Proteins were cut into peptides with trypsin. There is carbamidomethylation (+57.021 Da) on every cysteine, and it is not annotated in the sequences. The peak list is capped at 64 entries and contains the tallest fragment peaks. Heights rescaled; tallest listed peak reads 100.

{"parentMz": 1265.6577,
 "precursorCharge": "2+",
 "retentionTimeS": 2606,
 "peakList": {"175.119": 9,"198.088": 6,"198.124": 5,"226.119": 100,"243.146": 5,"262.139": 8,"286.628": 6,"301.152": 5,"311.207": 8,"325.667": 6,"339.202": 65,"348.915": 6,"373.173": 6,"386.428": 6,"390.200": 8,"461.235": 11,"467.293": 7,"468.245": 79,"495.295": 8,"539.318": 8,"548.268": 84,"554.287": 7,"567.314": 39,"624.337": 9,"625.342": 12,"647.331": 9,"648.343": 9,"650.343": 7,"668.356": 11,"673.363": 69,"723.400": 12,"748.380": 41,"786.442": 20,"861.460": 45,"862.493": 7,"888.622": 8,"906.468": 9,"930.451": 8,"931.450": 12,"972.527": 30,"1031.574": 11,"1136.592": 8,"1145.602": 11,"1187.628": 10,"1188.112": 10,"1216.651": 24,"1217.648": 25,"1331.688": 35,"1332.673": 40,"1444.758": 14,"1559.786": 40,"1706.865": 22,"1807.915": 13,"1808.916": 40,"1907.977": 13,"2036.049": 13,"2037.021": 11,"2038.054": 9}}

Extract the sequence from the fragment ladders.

The neutral mass calculated from the precursor m/z 1265.6577 and charge 2+ is 2529.301 Da.

Here is the y series, read from the C-terminus and starting from water plus a proton (19.018):
y2 262.139: +243.121 = possibly D + K, or R + S (order not shown)
y3 390.200: +128.061 = Q
y4 461.235: +71.035 = A
y5 548.268: +87.033 = S
y6 647.331: +99.063 = V
y7 748.380: +101.049 = T
y8 861.460: +113.080 = L/I
y10 1031.574: +170.114 = possibly A + V, or G + L/I (order not shown)
y11 1145.602: +114.028 = N
y12 1216.651: +71.049 = A
y13 1331.688: +115.037 = D
y14 1444.758: +113.070 = L/I
y15 1559.786: +115.028 = D
y16 1706.865: +147.079 = F
y17 1807.915: +101.050 = T
Remainder from the last y ion to MH+: 722.39 = residues left unassigned

With a proton (1.007) as the starting point, the b ladder from the N-terminus reads:
b? 495.295: +494.288 = residues left unassigned
b? 624.337: +129.042 = E
b? 723.400: +99.063 = V

These steps get as far as [494.288]EVTFDLDAN[170.114]LTVSAQ[243.121], leaving the gaps open. L = Leu or Ile.

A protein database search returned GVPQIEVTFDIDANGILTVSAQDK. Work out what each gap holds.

494.288 = GVPQI (calculated 494.285)
170.114 = GI (calculated 170.106)
243.121 = DK (calculated 243.122)
The whole peptide comes to 2529.296 Da, against 2529.301 measured.

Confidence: 99%
What each peak is:
* 262.14 = y2
* 339.20 = internal PQI
* 373.17 = y3-NH3
* 390.20 = y3
* 461.24 = y4
* 468.25 = internal PQIE
* 495.30 = b5
* 548.27 = y5
* 567.31 = internal PQIEV
* 624.34 = b6
* 647.33 = y6
* 723.40 = b7
* 748.38 = y7
* 861.46 = y8
* 1031.57 = y10
* 1145.60 = y11
* 1187.63 = y22(2+)
* 1216.65 = y12
* 1217.65 = y12 M+1
* 1331.69 = y13
* 1444.76 = y14
* 1559.79 = y15
* 1706.87 = y16
* 1807.92 = y17
* 2036.05 = y19